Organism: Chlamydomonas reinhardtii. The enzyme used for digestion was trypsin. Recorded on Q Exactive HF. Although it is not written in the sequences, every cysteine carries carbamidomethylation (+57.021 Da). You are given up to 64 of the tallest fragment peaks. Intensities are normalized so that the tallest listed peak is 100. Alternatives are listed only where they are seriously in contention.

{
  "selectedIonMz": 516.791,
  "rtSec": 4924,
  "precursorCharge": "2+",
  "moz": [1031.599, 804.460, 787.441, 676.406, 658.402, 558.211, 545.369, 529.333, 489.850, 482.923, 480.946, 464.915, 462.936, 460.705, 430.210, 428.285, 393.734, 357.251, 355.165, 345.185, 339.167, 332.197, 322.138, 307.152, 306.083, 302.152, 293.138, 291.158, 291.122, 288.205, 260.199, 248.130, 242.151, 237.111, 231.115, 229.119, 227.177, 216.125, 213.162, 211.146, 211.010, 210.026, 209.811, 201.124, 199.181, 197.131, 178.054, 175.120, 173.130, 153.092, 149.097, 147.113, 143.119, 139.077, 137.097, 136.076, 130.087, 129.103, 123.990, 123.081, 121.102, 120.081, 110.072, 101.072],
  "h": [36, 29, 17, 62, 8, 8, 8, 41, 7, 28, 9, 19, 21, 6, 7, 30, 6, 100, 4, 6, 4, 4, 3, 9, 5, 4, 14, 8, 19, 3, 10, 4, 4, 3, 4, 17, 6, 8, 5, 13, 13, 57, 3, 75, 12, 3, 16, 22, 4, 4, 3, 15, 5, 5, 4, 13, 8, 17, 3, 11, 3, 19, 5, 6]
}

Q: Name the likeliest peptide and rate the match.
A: DLQFTAPIK (prob. 0.99)

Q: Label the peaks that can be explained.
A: y3 357.251, a2 201.124, y6 676.406, y5 529.333, y4 428.285, y7 804.460, imm(F) 120.081, y1-18 129.103, b2 229.119, y7-17 787.441, y1 147.113, internal PI 211.146, y2 260.199, y6-18 658.402, y1-17 130.087, y7-18^2+ 393.734, imm(Q) 101.072, b3-18 339.167, internal LQ 242.151

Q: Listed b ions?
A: b2.

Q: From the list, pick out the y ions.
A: y1, y2, y3, y4, y5, y6 and y7.

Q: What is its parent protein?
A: VASt domain-containing protein (CHLRE_16g664050v5, A0A2K3CTR2), residues 315 to 323.